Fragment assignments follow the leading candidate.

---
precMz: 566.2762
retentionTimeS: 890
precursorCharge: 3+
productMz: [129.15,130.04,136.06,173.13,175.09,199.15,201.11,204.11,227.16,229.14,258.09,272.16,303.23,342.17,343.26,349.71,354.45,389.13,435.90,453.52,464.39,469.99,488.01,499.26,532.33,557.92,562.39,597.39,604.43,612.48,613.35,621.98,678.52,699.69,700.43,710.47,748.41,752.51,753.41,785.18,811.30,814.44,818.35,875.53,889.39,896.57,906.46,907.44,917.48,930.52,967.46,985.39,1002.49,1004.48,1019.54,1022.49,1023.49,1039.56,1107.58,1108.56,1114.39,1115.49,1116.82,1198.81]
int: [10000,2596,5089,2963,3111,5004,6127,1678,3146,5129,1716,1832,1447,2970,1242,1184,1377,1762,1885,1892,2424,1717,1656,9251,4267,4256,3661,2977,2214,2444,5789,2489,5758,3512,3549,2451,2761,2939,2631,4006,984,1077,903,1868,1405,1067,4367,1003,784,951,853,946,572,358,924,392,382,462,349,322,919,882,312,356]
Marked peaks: y2 204.11, y4 389.13, y7++ 349.71, y9++ 435.90, y10 985.39, y11 1114.39, y11++ 557.92, y12++ 621.98, y13++ 678.52, b2 229.14, b3 342.17, b11++ 597.39, y1-H2O 129.15, a2 201.11
Possible peptides:
* DLLLQEDDGHGDGKGK (prob. 99%)
Modifications: none
Chemical formula: C70H113N21O28
Monoisotopic mass: 1695.8064 Da
Error: +0.2 ppm
Share of listed intensity explained: 31%
Bond coverage: 10 of 15
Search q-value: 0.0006
Residues whose order the peaks leave open: D1-L2, D8-G9, H10-G11, G13-K14, G15-K16

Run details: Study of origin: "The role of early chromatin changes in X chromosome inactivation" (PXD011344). The specimen is from Mus musculus. Experimental condition: strain: TX1072 female embryonic stem cell line or derived clone; material: embryonic stem cell nuclear extract; extract: anti-FLAG immunoprecipitation, on-bead digest. Protein digestion was performed with trypsin. The instrument in this experiment was Orbitrap Fusion; ions were fragmented by HCD. Fragment m/z values are accurate only to about 0.5.